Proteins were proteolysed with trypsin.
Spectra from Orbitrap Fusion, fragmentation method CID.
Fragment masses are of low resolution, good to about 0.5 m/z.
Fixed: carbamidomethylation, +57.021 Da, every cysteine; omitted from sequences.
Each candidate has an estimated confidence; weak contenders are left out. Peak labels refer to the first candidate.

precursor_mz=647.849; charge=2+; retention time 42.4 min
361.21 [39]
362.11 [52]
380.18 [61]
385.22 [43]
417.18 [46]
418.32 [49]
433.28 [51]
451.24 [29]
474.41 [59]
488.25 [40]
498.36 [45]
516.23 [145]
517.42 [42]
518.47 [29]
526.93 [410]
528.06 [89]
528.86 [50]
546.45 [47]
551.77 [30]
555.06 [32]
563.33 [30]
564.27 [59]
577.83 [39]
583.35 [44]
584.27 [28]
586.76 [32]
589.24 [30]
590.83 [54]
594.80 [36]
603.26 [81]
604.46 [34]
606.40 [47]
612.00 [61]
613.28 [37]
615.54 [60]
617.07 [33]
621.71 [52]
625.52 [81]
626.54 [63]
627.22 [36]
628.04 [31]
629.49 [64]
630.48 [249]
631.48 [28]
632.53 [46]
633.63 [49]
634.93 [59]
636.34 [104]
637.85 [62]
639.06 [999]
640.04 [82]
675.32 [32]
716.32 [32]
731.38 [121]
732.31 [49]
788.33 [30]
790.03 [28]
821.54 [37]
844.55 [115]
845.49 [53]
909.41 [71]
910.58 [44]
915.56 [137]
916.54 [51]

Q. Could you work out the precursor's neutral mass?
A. Neutral mass = 2 × (m/z − 1.00728) = 1293.683 Da.

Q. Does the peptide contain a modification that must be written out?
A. None to report.

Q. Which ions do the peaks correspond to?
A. 361.21 (y3), 474.41 (y4), 603.26 (y5), 731.38 (y6), 844.55 (y7), 915.56 (y8), 526.93 (y9++), 380.18 (b3), 451.24 (b4), 564.27 (b5), 821.54 (b7), 362.11 (b3-H2O), 433.28 (b4-H2O), 675.32 (b6-NH3), 639.06 (precursor-H2O++), 604.46 (y5 M+1), 732.31 (y6 M+1), 845.49 (y7 M+1)

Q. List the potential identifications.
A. ELHALQELGER (0.99)

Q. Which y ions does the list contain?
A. y3, y4, y5, y6, y7, y8 and y9.

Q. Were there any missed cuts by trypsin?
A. It has none.

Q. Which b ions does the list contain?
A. b3, b4, b5 and b7.

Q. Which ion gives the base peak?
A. m/z 639.06, ion precursor-H2O++, the whole peptide after loss of water.